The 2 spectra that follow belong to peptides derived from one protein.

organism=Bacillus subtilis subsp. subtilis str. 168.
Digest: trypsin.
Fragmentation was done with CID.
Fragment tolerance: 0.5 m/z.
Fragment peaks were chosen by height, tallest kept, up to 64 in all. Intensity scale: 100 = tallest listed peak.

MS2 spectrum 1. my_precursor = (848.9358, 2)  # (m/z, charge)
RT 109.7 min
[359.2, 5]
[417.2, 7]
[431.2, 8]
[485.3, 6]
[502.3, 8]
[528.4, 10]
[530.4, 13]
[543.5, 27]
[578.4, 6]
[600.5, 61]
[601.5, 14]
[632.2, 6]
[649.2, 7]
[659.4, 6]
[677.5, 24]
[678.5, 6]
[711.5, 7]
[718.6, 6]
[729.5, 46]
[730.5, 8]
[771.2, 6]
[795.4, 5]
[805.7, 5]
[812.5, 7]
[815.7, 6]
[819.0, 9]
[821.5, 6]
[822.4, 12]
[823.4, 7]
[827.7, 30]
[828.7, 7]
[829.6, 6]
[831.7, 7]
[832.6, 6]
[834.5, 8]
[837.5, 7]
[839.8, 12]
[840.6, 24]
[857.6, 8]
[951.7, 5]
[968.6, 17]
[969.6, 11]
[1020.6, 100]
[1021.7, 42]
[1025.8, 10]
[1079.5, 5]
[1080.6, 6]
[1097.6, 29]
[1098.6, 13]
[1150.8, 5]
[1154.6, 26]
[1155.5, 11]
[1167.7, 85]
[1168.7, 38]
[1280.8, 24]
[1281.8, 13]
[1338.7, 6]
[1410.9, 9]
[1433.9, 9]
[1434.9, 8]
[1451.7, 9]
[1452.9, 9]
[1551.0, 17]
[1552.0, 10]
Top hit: VGMELFYQEGPSIVK
Estimated probability: 99%
Lower-ranked matches: none in contention
Ions assigned: 417.2 -> b4, 530.4 -> b5, 543.5 -> y5, 600.5 -> y6, 601.5 -> y6 isotope, 659.4 -> b6-H2O, 677.5 -> b6, 678.5 -> b6 isotope, 711.5 -> y7-H2O, 729.5 -> y7, 730.5 -> y7 isotope, 771.2 -> y13 2+, 812.5 -> a7, 822.4 -> b7-H2O, 823.4 -> b7-H2O isotope, 857.6 -> y8, 951.7 -> b8-NH3, 968.6 -> b8, 969.6 -> b8 isotope, 1020.6 -> y9, 1021.7 -> y9 isotope, 1079.5 -> b9-H2O, 1080.6 -> b9-NH3, 1097.6 -> b9, 1098.6 -> b9 isotope, 1150.8 -> y10-NH3, 1154.6 -> b10, 1155.5 -> b10 isotope, 1167.7 -> y10, 1168.7 -> y10 isotope, 1280.8 -> y11, 1281.8 -> y11 isotope, 1338.7 -> b12, 1433.9 -> b13-H2O, 1434.9 -> b13-H2O isotope, 1451.7 -> b13, 1551.0 -> b14, 1552.0 -> b14 isotope

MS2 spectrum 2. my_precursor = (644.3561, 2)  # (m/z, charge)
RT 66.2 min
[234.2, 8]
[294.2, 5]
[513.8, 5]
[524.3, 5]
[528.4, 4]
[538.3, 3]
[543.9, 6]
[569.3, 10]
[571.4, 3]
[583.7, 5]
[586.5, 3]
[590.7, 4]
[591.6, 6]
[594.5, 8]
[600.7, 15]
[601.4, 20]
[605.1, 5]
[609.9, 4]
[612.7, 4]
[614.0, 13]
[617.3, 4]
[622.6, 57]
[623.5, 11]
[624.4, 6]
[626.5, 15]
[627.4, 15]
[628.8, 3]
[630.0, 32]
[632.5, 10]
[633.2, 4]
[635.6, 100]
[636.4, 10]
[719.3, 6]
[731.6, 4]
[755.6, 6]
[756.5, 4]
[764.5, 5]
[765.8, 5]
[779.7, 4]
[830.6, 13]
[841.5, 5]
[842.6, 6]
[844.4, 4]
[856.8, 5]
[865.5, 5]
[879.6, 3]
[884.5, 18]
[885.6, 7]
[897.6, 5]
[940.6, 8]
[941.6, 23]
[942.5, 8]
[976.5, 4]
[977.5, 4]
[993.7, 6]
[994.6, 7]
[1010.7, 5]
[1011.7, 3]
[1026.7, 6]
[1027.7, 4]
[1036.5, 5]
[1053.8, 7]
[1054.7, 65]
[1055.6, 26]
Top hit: AVRLEWEGIKS
Estimated probability: 98%
Lower-ranked matches: none in contention
Ions assigned: 234.2 -> y2, 569.3 -> b5, 635.6 -> prec-H2O 2+, 719.3 -> y6, 755.6 -> b6, 884.5 -> b7, 885.6 -> b7 isotope, 941.6 -> b8, 942.5 -> b8 isotope, 1054.7 -> b9, 1055.6 -> b9 isotope

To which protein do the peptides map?
Orotidine 5'-phosphate decarboxylase (pyrF, P25971).

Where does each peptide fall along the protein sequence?
VGMELFYQEGPSIVK (34-48), AVRLEWEGIKS (229-239).

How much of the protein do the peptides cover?
That is 26 of 239 residues, so 11%.